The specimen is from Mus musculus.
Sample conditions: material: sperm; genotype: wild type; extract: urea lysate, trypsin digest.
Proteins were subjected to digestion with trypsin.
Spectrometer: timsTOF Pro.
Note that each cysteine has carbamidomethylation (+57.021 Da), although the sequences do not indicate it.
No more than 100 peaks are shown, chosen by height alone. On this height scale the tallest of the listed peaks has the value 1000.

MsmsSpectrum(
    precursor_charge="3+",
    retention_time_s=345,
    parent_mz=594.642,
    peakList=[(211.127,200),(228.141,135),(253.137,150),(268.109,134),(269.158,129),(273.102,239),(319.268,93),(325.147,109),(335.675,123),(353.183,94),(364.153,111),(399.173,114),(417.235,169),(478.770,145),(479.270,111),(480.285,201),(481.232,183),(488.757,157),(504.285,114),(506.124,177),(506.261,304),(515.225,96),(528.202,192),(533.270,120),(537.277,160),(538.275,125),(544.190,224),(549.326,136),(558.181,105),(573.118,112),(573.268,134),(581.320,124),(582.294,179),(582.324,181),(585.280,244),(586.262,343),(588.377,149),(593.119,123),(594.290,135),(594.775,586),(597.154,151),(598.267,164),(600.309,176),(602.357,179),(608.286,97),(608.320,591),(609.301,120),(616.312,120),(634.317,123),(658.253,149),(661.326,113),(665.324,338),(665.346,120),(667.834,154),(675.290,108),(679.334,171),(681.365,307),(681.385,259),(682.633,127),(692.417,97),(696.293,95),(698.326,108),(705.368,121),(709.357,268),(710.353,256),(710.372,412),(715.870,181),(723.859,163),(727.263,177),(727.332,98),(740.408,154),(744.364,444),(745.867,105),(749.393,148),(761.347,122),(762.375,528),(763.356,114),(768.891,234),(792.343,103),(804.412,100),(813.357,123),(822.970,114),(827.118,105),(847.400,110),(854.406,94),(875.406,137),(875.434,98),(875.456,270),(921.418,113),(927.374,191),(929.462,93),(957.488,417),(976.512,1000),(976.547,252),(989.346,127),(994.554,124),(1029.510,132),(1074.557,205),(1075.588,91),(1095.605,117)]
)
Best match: ARPPGETPTLTHETFK (good, 90%)
Modified residues: none | Matched intensity: 26% | Cleavages seen: 7 of 15 | Protein: Ectonucleoside triphosphate diphosphohydrolase 6 (Entpd6, Q3U0P5) | Position in protein: 93-108 | Species: Mus musculus | Measured neutral mass: 1780.904 Da | Residues whose order the peaks leave open: A1-R2, P3-E6, H12-K16
Peak identities: y5 at 661.326 | y6 at 762.375 | y7 at 875.456 | y8 at 976.512 | y8++ at 488.757 | y9++ at 537.277 | b2 at 228.141 | b6 at 608.320 | b7 at 709.357 | y4-H2O at 506.261 | y6-H2O at 744.364 | y14-H2O++ at 768.891 | a7 at 681.365 | internal HETF at 515.225 | internal PTLTHE at 679.334